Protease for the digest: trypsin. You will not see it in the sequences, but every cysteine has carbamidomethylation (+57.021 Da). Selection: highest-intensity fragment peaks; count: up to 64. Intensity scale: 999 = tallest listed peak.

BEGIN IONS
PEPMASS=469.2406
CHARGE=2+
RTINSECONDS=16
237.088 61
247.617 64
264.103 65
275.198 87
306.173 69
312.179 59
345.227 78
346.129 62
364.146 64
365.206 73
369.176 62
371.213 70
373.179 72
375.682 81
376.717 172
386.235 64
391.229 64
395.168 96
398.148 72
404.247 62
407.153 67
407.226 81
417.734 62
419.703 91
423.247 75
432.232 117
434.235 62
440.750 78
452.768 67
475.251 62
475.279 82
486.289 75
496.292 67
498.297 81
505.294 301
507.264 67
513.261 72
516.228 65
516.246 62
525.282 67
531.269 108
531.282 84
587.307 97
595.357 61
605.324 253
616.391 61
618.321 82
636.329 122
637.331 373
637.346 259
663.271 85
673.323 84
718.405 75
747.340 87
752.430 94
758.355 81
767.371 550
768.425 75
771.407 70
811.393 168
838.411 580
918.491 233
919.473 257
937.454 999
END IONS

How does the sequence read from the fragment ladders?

A neutral mass of 936.467 Da follows from the precursor at m/z 469.2406 with charge 2+.

Reading the y ions from the C-terminus, with water plus a proton (19.018) as the start:
y? 404.247: +385.229 = a gap, not read here
y? 505.294: +101.047 = T
y? 636.329: +131.035 = M
y? 767.371: +131.042 = M
y? 838.411: +71.040 = A
What is left from the last y ion to MH+: 99.06 = V

Result: VAMMT(385.229 Da), incomplete where a mass is shown.

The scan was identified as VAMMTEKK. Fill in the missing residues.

385.229 Da is EKK, whose residues add up to 385.233.
Whole peptide: calculated 936.477 Da, measured 936.467.

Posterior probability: 0.99
Annotation: 838.411: y7, 767.371: y6, 505.294: y4, 636.329: y5, 419.703: y7++, 663.271: b6, 618.321: y5-H2O, 375.682: y6-NH3++, 516.228: b5-H2O, 386.235: y3-H2O, 404.247: y3